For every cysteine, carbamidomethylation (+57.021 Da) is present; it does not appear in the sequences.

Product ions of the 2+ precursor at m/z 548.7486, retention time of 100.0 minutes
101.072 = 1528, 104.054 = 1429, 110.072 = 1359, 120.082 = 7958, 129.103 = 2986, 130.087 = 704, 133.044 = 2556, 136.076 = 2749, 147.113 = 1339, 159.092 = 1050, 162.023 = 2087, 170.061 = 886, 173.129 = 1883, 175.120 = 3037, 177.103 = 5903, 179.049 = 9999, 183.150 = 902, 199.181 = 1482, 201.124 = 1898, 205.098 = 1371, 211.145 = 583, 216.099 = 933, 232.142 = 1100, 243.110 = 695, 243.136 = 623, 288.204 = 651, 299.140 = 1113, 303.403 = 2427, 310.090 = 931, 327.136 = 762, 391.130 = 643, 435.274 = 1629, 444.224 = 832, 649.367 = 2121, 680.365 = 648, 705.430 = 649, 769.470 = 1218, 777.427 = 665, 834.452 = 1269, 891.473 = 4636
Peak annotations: 179.049 [y1], 310.090 [y2], 199.181 [a2], 104.054 [M immonium], 133.044 [C(cam) immonium]
Candidate: LICTELGMC
Match probability: 0.55
Precursor neutral mass: 1095.483 Da

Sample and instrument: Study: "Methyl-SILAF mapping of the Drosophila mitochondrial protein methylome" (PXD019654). Species: Drosophila melanogaster. Digestion: trypsin. Fragmentation was done with HCD.